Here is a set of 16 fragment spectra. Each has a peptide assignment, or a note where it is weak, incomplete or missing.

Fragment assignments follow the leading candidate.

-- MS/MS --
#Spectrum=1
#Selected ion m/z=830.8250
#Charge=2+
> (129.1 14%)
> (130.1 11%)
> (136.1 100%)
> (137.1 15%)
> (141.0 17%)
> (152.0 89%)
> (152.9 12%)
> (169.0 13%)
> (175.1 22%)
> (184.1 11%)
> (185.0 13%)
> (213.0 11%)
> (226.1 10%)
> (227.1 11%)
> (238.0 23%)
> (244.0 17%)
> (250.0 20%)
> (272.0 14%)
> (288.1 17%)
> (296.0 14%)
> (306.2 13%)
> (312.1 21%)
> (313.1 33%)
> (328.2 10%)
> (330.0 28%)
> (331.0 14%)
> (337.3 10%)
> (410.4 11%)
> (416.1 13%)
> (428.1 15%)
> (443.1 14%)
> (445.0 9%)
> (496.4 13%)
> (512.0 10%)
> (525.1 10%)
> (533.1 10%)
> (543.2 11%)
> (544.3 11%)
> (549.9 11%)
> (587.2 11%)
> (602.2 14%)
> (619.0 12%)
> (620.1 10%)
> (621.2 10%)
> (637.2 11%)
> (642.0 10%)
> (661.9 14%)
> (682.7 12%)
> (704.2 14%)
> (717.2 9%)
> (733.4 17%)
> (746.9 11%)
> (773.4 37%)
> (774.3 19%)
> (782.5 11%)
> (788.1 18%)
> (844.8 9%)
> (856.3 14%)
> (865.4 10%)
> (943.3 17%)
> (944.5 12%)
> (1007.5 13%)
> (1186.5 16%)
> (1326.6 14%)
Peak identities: no assignments
Proposed peptide: no reliable match

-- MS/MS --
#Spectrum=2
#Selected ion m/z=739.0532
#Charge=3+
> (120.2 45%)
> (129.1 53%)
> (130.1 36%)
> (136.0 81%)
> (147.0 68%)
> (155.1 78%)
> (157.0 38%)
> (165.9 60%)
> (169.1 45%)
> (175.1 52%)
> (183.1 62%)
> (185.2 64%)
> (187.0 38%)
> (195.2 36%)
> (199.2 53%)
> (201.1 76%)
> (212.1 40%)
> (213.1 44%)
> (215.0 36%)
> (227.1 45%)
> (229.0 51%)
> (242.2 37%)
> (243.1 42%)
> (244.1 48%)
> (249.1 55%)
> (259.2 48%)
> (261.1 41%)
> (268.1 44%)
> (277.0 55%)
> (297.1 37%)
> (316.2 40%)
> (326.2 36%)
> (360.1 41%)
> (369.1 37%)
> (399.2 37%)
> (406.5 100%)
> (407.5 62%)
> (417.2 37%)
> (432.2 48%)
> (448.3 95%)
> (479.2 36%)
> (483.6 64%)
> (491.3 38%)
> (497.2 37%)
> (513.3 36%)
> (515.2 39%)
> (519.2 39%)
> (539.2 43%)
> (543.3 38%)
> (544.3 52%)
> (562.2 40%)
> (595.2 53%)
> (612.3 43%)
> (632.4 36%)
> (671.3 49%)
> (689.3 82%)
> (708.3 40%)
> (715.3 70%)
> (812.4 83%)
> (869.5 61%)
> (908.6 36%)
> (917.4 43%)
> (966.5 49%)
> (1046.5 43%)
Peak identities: no assignments
Proposed peptide: no peptide assigned

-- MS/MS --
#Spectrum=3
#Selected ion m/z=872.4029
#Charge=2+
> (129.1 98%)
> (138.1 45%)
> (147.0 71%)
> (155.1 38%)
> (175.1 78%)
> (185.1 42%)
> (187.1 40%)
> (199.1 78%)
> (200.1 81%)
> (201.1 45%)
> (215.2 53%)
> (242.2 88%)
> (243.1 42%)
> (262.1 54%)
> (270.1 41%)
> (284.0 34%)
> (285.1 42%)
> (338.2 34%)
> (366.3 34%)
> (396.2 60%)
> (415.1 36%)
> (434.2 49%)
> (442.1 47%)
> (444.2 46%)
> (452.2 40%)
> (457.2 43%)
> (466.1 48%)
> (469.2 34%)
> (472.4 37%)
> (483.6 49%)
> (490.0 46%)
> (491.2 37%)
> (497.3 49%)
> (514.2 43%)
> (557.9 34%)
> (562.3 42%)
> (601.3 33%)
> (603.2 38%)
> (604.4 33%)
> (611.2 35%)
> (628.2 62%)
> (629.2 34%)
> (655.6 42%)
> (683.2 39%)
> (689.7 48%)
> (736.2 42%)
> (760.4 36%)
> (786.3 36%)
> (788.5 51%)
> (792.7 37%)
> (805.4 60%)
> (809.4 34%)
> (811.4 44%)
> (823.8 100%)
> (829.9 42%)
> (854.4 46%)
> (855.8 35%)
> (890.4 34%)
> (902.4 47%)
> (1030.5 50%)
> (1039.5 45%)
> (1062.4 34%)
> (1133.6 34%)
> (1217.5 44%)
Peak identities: no assignments
Proposed peptide: unknown

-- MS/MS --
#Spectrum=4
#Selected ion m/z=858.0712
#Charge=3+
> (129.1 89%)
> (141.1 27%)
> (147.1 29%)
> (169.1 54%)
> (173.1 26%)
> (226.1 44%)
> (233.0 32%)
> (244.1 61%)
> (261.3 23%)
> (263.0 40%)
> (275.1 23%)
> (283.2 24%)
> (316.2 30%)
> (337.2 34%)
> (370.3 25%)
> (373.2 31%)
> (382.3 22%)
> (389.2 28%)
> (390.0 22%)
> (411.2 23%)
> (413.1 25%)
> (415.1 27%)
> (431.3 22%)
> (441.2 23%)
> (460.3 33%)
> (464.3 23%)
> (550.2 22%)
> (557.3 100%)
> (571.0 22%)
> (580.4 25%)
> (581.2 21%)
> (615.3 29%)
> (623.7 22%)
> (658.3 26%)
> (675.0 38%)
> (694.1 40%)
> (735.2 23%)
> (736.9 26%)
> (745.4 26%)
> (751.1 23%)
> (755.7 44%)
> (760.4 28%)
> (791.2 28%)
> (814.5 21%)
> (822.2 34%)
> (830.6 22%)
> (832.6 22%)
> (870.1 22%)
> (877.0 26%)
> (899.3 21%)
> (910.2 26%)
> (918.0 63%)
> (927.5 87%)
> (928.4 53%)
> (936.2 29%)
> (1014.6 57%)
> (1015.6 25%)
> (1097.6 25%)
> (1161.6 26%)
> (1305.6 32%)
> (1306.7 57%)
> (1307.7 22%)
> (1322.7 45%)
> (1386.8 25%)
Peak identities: 147.1: y1 +K; 275.1: y2 +K; 389.2: y3 +N; 460.3: y4 +A; 557.3: y5 +P; 658.3: y6 +T; 830.6: y8 +AT; 927.5: y9 +P; 464.3: y9++; 1014.6: y10 +S; 1161.6: y11 +M[+15.9949]; 1386.8: y13 +PQ; 694.1: y13++; 918.0: y17++; 129.1: y1-H2O; 244.1: b3-H2O; 814.5: b15-H2O++; 928.4: y9 iso1; 1015.6: y10 iso1
Proposed peptide: SSSLDM[+15.9949]TPYSTPQM[+15.9949]SPATTPANKK
Match confidence: 0.99
Intensity explained: 39%
Species: Mus musculus
Residues whose order the peaks leave open: S1-T7, P8-T11, P12-Q13, A17-T18

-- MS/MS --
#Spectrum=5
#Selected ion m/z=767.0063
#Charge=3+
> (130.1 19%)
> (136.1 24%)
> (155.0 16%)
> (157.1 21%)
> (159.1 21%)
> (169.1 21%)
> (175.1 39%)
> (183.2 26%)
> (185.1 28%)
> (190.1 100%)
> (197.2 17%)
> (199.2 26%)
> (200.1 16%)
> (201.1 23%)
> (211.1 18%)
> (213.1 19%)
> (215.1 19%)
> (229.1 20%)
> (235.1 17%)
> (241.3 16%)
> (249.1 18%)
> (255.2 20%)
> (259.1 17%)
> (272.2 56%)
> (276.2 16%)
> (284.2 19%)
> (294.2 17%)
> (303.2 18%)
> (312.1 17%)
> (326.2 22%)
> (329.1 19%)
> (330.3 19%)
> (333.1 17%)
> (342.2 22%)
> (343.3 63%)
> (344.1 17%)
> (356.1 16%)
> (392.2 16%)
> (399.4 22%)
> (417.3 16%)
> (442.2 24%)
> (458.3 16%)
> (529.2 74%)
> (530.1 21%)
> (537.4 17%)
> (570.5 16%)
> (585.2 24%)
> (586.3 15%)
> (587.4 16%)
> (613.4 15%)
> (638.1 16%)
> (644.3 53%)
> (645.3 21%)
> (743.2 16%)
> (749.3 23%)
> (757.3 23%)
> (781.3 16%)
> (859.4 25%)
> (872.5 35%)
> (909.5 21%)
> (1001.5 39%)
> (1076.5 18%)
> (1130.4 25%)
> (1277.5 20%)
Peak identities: 175.1: y1 +R; 272.2: y2 +P; 343.3: y3 +A; 442.2: y4 +V; 529.2: y5 +S; 644.3: y6 +D; 757.3: y7 +L; 872.5: y8 +D; 1001.5: y9 +E; 1130.4: y10 +E; 1277.5: y11 +F; 190.1: b1 +[+42.0106]-M[+15.9949]; 303.2: b2 +L; 585.2: b12++; 157.1: y1-H2O; 255.2: y2-NH3; 326.2: y3-NH3; 749.3: a8; 530.1: y5 iso1
Proposed peptide: [+42.0106]-M[+15.9949]LTDSGGGGTSFEEDLDSVAPR
Match confidence: 0.99
Intensity explained: 45%
Residues whose order the peaks leave open: T3-S11

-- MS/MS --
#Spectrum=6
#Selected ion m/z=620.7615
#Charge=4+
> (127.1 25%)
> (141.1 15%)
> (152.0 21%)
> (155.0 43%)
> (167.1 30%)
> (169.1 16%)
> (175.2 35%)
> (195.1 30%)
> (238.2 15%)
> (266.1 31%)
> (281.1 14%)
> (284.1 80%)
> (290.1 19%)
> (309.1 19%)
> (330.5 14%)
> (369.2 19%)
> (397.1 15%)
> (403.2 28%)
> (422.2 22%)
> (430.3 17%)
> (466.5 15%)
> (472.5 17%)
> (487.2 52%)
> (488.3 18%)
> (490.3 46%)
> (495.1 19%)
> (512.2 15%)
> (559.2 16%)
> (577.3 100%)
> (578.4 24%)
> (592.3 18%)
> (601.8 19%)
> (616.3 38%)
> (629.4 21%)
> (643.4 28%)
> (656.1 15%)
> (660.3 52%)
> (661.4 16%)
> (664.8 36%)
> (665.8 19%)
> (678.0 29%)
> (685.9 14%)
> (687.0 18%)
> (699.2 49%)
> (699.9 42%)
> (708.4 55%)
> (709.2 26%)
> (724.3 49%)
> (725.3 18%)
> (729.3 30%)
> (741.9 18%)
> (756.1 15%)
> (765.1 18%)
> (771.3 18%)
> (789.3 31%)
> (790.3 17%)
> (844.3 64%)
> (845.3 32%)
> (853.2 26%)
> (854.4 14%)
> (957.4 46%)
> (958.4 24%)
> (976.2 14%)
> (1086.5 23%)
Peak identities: no assignments
Proposed peptide: unassigned

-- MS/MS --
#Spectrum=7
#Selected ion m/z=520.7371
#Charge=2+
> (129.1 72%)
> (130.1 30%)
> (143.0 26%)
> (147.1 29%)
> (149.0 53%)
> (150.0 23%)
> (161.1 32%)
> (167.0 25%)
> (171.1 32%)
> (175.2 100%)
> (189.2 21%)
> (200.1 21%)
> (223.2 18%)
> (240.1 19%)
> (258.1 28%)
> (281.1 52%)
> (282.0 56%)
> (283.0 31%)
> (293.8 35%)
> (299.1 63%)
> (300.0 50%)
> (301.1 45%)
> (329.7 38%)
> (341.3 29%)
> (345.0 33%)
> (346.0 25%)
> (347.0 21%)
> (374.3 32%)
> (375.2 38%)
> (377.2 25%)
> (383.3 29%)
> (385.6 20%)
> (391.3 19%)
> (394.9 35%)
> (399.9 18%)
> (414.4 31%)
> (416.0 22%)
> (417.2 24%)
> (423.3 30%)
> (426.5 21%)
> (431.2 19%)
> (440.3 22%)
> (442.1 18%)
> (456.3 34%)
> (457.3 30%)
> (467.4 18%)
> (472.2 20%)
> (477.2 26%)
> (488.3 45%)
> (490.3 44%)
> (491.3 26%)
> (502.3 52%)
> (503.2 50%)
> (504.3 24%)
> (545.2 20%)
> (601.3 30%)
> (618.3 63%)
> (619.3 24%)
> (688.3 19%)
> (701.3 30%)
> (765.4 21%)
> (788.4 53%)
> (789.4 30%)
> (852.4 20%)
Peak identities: 175.2: y1 +R; 375.2: y3 +TV; 490.3: y4 +D; 618.3: y5 +Q; 765.4: y6 +M[+15.9949]; 383.3: y6++; 852.4: y7 +S; 477.2: y8++ +T; 189.2: b2 +ST; 423.3: b4 +SM[+15.9949]; 171.1: b2-H2O; 258.1: b3-H2O; 161.1: a2; 619.3: y5 iso1
Proposed peptide: STSM[+15.9949]QDTVR
Match confidence: 0.99
Intensity explained: 24%
Species: Mus musculus
Residues whose order the peaks leave open: T7-V8

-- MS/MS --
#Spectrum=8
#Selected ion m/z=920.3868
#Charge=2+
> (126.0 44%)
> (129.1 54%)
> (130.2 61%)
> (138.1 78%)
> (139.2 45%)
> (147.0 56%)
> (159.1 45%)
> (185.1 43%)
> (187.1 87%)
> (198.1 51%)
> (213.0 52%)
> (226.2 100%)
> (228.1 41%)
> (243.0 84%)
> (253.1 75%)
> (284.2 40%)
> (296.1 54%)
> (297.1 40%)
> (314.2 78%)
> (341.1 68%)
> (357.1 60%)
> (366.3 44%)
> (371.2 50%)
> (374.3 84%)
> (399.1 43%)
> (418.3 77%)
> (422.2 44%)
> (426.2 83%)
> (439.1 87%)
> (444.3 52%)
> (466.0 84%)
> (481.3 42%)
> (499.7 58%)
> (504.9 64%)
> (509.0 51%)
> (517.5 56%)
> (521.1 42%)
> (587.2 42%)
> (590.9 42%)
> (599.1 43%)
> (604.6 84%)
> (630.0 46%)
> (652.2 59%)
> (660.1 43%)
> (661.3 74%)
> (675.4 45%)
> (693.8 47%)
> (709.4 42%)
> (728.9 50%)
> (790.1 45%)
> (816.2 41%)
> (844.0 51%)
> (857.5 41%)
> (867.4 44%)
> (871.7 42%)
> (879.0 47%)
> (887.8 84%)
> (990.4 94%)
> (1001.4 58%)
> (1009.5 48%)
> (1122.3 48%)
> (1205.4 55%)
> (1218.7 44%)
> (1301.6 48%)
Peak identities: 147.0: y1 +K; 418.3: y4 +EAA; 517.5: y5 +V; 604.6: y6 +S; 1001.4: y11; 243.0: b2 +[+42.0106]-AE; 357.1: b3 +N; 129.1: y1-H2O; 426.2: b4-H2O; 444.3: b4 or y9++; 871.7: parent-H3PO4++
Proposed peptide: [+42.0106]-AENSLS[+79.9663]DGGPADSVEAAK
Match confidence: 0.85
Next best: [+42.0106]-AENS[+79.9663]LSDGGPADSVEAAK (confidence 0.15)
Localization is not certain.
Intensity explained: 19%
Species: Mus musculus
Residues whose order the peaks leave open: A1-E2, S4-D7, G8-D12, E15-A17

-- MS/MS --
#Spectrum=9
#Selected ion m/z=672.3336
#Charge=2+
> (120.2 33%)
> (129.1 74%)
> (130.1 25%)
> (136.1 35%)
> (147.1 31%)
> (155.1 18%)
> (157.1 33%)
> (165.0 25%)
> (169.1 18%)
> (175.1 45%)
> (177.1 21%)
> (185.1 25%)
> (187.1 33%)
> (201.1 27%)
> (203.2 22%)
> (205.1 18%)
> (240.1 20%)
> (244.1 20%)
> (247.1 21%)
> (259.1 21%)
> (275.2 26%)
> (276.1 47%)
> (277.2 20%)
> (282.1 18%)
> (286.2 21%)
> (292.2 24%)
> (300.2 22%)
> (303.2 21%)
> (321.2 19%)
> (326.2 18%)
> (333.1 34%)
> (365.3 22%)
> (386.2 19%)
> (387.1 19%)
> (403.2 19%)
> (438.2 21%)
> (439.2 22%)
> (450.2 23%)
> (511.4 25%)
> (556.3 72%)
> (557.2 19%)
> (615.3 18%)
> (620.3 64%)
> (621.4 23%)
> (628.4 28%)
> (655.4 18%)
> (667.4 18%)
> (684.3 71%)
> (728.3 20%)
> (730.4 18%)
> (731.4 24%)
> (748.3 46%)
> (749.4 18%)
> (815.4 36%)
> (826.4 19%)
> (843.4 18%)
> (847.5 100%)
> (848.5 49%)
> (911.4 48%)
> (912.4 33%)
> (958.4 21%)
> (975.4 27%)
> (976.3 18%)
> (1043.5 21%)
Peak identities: 175.1: y1 +R; 303.2: y2 +Q; 450.2: y3 +M[+15.9949]; 620.3: y5 +GI; 748.3: y6 +Q; 911.4: y7 +Y; 157.1: b2 +VG; 129.1: a2; 276.1: a3; 286.2: b3-H2O or y2-NH3; 120.2: immonium F; 136.1: immonium Y; 621.4: y5 iso1; 749.4: y6 iso1; 912.4: y7 iso1
Proposed peptide: VGFQYQGIM[+15.9949]QR with an M+1 precursor
Match confidence: 0.99
Intensity explained: 30%
Species: Mus musculus
Residues whose order the peaks leave open: V1-G2, F3-Q4, G7-I8

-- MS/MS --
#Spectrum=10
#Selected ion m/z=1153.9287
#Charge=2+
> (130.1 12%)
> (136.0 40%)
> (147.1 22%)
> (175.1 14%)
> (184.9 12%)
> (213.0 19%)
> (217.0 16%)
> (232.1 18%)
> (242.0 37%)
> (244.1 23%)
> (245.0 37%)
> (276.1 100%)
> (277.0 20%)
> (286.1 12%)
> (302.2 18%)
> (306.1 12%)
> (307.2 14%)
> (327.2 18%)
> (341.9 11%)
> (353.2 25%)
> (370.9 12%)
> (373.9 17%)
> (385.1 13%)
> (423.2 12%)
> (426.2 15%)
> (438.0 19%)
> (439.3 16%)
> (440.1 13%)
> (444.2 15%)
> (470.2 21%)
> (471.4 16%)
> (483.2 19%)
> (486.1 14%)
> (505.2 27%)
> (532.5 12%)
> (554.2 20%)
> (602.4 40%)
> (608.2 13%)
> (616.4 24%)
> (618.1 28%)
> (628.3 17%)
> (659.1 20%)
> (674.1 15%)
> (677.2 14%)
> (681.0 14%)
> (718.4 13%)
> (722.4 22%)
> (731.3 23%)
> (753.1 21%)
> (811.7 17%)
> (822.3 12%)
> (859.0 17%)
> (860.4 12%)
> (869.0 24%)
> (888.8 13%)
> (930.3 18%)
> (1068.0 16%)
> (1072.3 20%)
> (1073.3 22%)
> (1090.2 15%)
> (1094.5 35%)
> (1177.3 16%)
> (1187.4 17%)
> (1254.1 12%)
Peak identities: 175.1: y1 +R; 276.1: y2 +T; 505.2: y4 +ND; 618.1: y5 +L; 731.3: y6 +L; 860.4: y7 +E; 245.0: b2 +DE; 486.1: b5-H3PO4; 1073.3: b10-H3PO4; 217.0: a2
Proposed peptide: DEGS[+79.9663]DIDDEDM[+15.9949]EELLNDTR
Match confidence: 0.99
Intensity explained: 23%
Species: Mus musculus
Residues whose order the peaks leave open: D1-E2, G3-E12, N16-D17

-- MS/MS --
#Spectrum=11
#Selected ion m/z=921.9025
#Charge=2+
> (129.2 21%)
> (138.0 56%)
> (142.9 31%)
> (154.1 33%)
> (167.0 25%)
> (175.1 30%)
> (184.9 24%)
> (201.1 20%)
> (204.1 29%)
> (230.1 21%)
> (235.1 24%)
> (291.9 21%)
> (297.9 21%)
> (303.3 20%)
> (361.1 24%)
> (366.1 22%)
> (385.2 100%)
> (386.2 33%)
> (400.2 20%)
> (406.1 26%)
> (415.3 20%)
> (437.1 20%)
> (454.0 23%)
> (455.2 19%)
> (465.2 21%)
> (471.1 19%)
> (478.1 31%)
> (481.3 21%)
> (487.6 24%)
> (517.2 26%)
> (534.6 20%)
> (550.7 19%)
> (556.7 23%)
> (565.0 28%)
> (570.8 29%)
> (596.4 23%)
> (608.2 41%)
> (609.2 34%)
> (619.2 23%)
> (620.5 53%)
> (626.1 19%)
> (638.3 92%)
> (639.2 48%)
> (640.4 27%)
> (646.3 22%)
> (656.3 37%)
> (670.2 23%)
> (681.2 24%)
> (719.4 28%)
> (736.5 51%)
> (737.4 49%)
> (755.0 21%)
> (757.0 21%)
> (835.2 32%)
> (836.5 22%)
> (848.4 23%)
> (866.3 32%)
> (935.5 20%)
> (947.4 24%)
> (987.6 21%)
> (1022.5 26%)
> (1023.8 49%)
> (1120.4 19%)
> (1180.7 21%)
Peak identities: 175.1: y1 +R; 385.2: y3 +PL; 736.5: y6 +PSS[+79.9663]; 835.2: y7 +V; 1120.4: y10 +GVE; 596.4: y11++ +A; 235.1: b2 +SM[+15.9949]; 291.9: b3 +G; 565.0: b6 +TGD; 638.3: y6-H3PO4; 866.3: y8-H3PO4; 947.4: y8-NH3; 1022.5: y10-H3PO4; 1180.7: y12-H3PO4; 386.2: y3 iso1
Proposed peptide: SM[+15.9949]GTGDSAGVEVPSS[+79.9663]PLR
Match confidence: 0.85
Next best: SM[+15.9949]GTGDSAGVEVPS[+79.9663]SPLR (confidence 0.15)
Localization is not certain.
Intensity explained: 30%
Species: Mus musculus
Residues whose order the peaks leave open: S1-M2, T4-D6, G9-E11, P13-S15, P16-L17

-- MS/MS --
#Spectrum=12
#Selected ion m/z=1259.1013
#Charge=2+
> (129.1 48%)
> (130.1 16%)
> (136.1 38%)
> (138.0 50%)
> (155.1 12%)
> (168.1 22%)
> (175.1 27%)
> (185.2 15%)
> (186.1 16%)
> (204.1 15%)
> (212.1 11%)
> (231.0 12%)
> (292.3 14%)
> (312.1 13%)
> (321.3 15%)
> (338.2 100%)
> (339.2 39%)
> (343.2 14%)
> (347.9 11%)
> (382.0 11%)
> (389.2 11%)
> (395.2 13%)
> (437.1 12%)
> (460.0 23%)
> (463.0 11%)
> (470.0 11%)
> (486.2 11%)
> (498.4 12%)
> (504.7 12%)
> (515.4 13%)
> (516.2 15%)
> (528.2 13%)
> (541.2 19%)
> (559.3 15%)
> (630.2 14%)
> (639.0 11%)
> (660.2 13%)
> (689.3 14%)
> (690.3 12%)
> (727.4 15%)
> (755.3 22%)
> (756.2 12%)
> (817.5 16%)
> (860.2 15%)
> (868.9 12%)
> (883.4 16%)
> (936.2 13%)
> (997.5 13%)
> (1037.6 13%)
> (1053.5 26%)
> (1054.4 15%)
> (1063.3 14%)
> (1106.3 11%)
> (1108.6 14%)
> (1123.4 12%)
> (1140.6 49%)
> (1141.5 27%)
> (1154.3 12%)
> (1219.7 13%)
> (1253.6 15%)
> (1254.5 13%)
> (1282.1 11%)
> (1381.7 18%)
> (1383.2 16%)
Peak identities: 175.1: y1 +R; 338.2: y2 +Y; 755.3: y6; 883.4: y7 +Q; 1053.5: y9 +GL; 1140.6: y10 +S; 1253.6: y11 +I; 1381.7: y12 +Q; 1154.3: y20++; 559.3: b5; 817.5: b7 +EE; 541.2: b5-H2O; 1108.6: a10; 136.1: immonium Y; 756.2: y6 iso1; 1054.4: y9 iso1; 1141.5: y10 iso1; 1254.5: y11 iso1
Proposed peptide: [-17.0265]-QVYKGEEATFQISGLQSNTDYR
Match confidence: 0.99
Intensity explained: 39%
Species: Mus musculus
Residues whose order the peaks leave open: Q1-V2, Y3-G5, A8-F10, G14-L15, S17-D20

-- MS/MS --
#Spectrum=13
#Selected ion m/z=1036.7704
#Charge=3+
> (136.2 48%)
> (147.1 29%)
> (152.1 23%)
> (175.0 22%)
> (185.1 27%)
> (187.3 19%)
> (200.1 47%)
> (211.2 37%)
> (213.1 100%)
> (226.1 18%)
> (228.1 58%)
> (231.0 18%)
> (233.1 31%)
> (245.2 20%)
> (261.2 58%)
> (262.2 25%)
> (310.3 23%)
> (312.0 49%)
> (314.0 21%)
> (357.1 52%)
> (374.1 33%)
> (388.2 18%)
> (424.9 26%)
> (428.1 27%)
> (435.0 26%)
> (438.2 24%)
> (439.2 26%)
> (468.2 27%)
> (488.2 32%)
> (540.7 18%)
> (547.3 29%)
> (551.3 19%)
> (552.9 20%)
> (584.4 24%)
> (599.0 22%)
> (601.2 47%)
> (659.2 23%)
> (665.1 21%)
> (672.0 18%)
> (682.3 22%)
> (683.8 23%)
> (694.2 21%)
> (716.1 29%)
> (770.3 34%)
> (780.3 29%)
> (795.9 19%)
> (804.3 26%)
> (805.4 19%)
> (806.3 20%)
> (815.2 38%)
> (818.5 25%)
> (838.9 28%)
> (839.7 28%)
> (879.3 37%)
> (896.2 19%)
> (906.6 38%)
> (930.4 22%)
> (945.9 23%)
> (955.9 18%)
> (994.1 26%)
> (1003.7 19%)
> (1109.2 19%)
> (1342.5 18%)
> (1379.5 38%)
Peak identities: no assignments
Proposed peptide: unassigned

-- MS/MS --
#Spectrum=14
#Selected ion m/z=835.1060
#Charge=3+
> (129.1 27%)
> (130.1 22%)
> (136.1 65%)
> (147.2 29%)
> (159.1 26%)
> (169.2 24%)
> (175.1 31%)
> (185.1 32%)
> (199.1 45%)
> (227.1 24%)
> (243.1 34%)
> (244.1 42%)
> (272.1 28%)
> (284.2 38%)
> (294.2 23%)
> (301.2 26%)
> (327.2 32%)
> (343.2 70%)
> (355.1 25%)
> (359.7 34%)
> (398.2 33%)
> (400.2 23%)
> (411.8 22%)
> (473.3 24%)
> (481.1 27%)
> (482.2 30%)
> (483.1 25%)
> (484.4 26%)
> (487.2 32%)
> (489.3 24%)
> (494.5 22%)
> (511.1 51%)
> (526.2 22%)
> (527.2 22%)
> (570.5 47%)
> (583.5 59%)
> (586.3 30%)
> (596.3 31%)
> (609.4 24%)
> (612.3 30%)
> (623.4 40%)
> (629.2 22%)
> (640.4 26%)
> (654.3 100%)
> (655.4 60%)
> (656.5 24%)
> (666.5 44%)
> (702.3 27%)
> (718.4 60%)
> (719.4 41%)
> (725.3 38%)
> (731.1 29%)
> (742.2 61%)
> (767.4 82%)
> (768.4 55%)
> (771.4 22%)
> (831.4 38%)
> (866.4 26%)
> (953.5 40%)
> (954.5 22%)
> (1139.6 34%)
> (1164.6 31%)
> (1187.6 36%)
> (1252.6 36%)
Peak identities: no assignments
Proposed peptide: unidentified

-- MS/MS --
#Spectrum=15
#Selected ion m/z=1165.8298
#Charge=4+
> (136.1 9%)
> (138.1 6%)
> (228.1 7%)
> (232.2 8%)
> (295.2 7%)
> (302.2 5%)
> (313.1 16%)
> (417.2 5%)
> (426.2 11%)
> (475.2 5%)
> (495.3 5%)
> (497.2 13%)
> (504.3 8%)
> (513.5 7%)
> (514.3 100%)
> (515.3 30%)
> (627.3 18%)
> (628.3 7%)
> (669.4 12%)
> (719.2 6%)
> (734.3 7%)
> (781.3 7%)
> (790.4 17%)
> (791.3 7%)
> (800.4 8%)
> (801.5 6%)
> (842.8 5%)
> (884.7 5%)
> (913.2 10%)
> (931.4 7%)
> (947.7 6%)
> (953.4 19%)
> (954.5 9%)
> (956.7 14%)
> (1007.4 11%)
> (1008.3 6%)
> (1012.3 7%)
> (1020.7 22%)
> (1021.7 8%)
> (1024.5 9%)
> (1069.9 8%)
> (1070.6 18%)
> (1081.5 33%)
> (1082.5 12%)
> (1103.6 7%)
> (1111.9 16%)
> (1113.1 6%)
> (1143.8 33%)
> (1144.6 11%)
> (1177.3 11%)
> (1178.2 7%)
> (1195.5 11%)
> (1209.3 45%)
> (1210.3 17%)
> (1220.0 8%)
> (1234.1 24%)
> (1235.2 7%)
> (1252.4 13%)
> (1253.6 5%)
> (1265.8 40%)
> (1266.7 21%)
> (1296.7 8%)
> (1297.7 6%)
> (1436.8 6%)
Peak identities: 232.2: y2 +GR; 417.2: y4 +GQ; 514.3: y5 +P; 627.3: y6 +I; 790.4: y7 +Y; 953.4: y8 +Y; 1024.5: y9 +A; 1081.5: y10 +G; 1296.7: y12 +SQ; 228.1: b2 +VQ; 313.1: b7++; 781.3: b8 +R; 1103.6: b12; 669.4: b14++ +PH; 1436.8: b15 +V; 913.2: b19++; 956.7: b20++ +S; 1020.7: b21++ +Q; 1143.8: b23++ +VM[+15.9949]; 1209.3: b24++ +M; 1265.8: b25++ +I; 497.2: y5-NH3; 136.1: immonium Y; 515.3: y5 iso1; 628.3: y6 iso1; 791.3: y7 iso1; 954.5: y8 iso1; 1082.5: y10 iso1; 1297.7: y12 iso1
Proposed peptide: VQSAAPARPGPAPHVYPAGSQVM[+15.9949]MIPSQISYSASQGAYYIPGQGR with an M+1 precursor
Match confidence: 0.50
Next best: VQSAAPARPGPAPHVYPAGSQVMM[+15.9949]IPSQISYSASQGAYYIPGQGR with an M+1 precursor (confidence 0.45)
Localization is not certain.
Species: Mus musculus

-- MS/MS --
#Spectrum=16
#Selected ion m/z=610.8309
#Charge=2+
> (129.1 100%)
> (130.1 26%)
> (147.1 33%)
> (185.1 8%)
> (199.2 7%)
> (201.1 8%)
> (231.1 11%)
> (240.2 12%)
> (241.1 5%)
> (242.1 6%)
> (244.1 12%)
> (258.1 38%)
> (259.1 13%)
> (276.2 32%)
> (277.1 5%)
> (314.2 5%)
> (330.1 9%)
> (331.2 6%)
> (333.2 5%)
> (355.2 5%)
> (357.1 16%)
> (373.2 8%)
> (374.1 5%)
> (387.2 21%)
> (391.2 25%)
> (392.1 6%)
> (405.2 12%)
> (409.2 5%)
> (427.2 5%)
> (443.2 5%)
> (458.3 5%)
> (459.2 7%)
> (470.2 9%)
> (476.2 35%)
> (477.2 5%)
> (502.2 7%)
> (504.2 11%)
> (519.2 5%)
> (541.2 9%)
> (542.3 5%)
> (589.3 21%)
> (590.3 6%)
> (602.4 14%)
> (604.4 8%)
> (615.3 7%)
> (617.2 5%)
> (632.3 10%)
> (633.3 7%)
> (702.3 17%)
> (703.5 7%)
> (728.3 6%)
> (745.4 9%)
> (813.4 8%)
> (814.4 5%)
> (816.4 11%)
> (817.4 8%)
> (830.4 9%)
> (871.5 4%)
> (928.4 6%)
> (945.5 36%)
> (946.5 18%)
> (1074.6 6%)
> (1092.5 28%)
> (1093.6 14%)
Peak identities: no assignments
Proposed peptide: unknown

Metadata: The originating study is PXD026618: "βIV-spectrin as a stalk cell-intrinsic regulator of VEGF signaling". Organism(s): Mus musculus. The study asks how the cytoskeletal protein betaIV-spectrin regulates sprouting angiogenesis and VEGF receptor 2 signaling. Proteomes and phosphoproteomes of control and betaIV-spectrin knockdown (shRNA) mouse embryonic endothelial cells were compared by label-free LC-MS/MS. Spectrometer: Orbitrap Fusion Lumos. Fragment tolerance: 0.5 m/z.